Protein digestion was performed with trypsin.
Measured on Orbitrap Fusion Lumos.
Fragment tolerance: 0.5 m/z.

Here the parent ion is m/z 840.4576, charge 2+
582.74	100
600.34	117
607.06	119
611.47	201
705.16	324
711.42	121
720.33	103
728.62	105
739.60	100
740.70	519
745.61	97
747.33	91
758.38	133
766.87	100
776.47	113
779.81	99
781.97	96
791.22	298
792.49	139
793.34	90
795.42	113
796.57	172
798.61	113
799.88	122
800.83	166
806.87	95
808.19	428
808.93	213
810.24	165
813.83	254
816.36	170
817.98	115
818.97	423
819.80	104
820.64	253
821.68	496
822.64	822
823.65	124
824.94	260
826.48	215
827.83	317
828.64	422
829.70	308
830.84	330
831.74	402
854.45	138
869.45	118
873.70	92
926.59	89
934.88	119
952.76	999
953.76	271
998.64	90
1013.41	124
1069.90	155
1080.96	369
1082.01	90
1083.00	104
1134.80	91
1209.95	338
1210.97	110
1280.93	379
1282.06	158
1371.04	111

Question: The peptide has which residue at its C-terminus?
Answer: K, lysine.

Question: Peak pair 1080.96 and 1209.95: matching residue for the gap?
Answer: Here the gap is 128.99, a match for glutamate (E) with its residue mass of 129.04.

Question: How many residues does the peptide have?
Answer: Its length is 16 residues.

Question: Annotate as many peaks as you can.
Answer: 600.34 -> b7; 611.47 -> y5; 705.16 -> y13++; 728.62 -> b8; 740.70 -> y14++; 791.22 -> y15++; 831.74 -> p-H2O++; 952.76 -> y8; 953.76 -> y8 isotope; 1069.90 -> b11; 1080.96 -> y9; 1082.01 -> y9 isotope; 1209.95 -> y10; 1210.97 -> y10 isotope; 1280.93 -> y11; 1282.06 -> y11 isotope; 1371.04 -> b14

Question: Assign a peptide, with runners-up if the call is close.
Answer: VTAGAAEKPMITVTYK, near certain

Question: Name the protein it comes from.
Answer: Uncharacterized protein (SELMODRAFT_187834, D8RBE2), residues 95 to 110.

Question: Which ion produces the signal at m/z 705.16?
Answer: The peak at m/z 705.16 is y13++: the last 13 residues (GAAEKPMITVTYK), charge 2+.